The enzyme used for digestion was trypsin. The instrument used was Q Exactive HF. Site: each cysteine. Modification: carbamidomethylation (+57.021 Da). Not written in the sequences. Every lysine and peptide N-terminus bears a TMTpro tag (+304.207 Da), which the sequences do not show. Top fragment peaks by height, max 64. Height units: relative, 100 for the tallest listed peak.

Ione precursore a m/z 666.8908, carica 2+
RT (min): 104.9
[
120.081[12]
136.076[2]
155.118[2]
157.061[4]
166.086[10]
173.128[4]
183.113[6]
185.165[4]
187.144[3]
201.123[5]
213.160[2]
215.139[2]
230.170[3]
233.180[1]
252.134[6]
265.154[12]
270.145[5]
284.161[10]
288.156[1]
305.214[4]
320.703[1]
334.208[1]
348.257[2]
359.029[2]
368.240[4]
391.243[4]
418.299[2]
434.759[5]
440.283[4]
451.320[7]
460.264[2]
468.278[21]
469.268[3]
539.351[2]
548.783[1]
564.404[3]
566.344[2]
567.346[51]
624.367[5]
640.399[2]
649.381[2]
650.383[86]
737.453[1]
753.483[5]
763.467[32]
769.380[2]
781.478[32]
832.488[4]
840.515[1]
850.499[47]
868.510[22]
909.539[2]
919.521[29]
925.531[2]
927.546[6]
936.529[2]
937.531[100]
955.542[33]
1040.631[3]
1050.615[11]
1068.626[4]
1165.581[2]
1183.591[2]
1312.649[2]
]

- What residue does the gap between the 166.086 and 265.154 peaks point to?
  For a gap of 99.068, the match is valine (V), with residue mass 99.068.

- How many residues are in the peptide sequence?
  The peptide has 9 residues.

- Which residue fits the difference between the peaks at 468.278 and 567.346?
  They sit 99.068 apart, and that matches valine (V) (residue mass 99.068).

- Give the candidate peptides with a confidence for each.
  YVTISSLVF
Probability: 99%

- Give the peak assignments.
  120.081 imm F; 136.076 imm Y; 166.086 y1; 173.128 VT-CO internal; 183.113 VT-H2O internal; 185.165 LV-CO internal; 187.144 TI-CO internal; 201.123 VT internal; 213.160 LV internal; 215.139 TI internal; 265.154 y2; 270.145 ISS-H2O internal; 288.156 ISS internal; 305.214 intact tag; 440.283 a1; 468.278 b1; 539.351 a2; 567.346 b2; 640.399 a3; 650.383 b3-H2O; 753.483 a4; 763.467 b4-H2O; 781.478 b4; 840.515 a5; 850.499 b5-H2O; 868.510 b5; 927.546 a6; 937.531 b6-H2O; 955.542 b6; 1040.631 a7; 1050.615 b7-H2O; 1068.626 b7